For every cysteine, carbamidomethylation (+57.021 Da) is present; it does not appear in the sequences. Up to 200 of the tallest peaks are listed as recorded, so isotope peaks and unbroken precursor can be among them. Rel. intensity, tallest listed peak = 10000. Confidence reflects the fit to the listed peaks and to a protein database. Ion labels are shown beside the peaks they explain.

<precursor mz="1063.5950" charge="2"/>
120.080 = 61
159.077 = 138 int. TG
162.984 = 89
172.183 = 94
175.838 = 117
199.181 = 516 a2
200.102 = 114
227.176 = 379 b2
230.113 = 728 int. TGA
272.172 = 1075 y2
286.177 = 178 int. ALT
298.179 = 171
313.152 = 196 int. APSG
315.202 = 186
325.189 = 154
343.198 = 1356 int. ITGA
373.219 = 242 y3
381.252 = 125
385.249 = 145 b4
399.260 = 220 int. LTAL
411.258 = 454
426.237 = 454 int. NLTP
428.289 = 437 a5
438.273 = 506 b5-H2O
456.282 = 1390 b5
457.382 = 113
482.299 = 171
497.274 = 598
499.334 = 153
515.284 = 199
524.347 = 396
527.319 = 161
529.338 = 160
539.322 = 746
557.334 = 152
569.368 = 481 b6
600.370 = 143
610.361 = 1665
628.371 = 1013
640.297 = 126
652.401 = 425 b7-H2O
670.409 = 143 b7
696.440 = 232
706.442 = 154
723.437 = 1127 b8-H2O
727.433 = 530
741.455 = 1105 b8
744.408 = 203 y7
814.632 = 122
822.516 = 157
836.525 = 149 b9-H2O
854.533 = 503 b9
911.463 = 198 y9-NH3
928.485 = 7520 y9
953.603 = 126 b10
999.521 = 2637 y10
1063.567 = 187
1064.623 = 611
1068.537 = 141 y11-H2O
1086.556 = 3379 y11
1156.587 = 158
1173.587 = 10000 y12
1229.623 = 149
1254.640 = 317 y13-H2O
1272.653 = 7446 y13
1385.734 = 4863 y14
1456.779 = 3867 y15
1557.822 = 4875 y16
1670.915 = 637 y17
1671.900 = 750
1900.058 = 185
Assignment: LITGALTALVSSAPSGSNLTPR (high, 99%)
PTMs: none; Mass error: +0.5 ppm; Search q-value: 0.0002; From protein: DnaJ homolog subfamily C member 13 isoform X1 (LOC113505489, A0A7E5WT66); Position in protein: 406-427

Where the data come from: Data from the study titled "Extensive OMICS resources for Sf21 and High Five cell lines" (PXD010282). The study's record names Spodoptera frugiperda and Trichoplusia ni. The sample: strain: High Five; material: cells; extract: tryptic peptides, high pH reversed-phase prefractionated; method: MaxQuant Andromeda peak list, HCD FTMS. Proteins were cut into peptides with trypsin. Charge deconvolution was applied to those fragments whose charge was readable.